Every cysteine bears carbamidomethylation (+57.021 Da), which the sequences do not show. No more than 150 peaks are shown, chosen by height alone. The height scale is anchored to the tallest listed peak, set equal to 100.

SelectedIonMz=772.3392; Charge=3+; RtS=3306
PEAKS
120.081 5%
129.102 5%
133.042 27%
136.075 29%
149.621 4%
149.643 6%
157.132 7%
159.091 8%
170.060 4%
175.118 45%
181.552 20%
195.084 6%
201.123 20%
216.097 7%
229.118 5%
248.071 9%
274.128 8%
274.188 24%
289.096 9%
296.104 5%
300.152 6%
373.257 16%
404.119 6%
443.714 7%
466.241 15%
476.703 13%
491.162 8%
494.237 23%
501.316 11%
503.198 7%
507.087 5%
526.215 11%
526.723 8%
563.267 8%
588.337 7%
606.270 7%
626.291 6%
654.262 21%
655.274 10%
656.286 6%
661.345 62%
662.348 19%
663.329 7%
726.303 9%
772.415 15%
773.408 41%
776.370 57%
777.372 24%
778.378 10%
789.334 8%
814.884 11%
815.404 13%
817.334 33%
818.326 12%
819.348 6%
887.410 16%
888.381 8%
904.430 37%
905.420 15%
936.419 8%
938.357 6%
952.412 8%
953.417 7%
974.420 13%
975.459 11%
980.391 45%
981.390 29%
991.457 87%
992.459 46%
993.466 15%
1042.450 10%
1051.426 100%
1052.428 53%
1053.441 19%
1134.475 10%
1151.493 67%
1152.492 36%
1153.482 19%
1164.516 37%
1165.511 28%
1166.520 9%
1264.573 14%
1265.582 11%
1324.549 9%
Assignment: DLAGHCYYALCSQDCQVVR
Confidence: confident, 99%
Also possible: none close
Elemental formula: C96H147N29O32S3; Calculated monoisotopic mass: 2313.9929 Da; Precursor error: +1.2 ppm; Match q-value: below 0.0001; Protein's organism: Homo sapiens; Neutral mass: 2313.996 Da
Annotation:
y1	175.118
y2	274.188
y3	373.257
y4	501.316
y5	661.345
y6	776.370
y7	904.430
y8	991.457
y9	1151.493
y10	1264.573
b2	229.118
b3	300.152
b5	494.237
b6	654.262
b7	817.334
b8	980.391
b9	1051.426
b9 2+	526.215
b10	1164.516
b11	1324.549
y7-NH3	887.410
y7-H2O 2+	443.714
y8-NH3	974.420
y9-NH3	1134.475
a2	201.123
a5	466.241
a7	789.334
internal SQ	216.097
internal CS	248.071
internal CQ	289.096
immonium C(cam)	133.042
immonium Y	136.075
y5 M+1	662.348
y6 M+1	777.372
y6 M+2	778.378
b8 M+1	981.390
y8 M+1	992.459
y8 M+2	993.466
b9 M+1	1052.428
b9 M+2	1053.441
y9 M+1	1152.492
b10 M+1	1165.511
b10 M+2	1166.520
y10 M+1	1265.582

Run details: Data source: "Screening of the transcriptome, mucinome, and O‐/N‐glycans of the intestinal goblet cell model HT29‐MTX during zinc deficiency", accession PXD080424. Species sampled: Homo sapiens. For digestion, trypsin was used. Acquisition: HCD on Orbitrap Eclipse.